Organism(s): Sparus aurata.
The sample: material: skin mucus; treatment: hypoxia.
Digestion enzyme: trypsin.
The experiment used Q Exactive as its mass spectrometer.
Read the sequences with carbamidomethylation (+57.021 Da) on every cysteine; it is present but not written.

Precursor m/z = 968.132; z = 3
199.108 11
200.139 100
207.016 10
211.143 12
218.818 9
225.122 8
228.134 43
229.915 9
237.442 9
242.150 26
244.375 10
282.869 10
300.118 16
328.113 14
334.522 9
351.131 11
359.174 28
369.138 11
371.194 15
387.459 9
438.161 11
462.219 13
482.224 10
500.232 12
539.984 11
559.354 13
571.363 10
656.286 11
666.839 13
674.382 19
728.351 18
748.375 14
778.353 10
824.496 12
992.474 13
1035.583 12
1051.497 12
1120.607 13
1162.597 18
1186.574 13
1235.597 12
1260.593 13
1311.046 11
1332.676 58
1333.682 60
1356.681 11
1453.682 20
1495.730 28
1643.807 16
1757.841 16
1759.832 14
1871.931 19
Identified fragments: a2+ 200.139, b2+ 228.134, int(SPD) 300.118, int(PDD) 328.113, b3+ 359.174, int(PDSSI) 500.232, y5+ 559.354, y12++ 666.839, y6+ 674.382, y13++ 748.375, y10+ 1120.607, y12+ 1332.676, y12+ iso1 1333.682, y13+ 1495.730, y15+ 1757.841
Peptide: NLMSSPDSSIIDFYPDDFAIDLNGKK
Est. probability: 0.90
Modifications: none
Intensity explained: 49%
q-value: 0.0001
Protein's organism: Sparus aurata
Neutral mass: 2901.374 Da
Order not shown by the fragments: N1-L2, S4-I11, D12-F13, P15-D16, D17-I20, L22-K26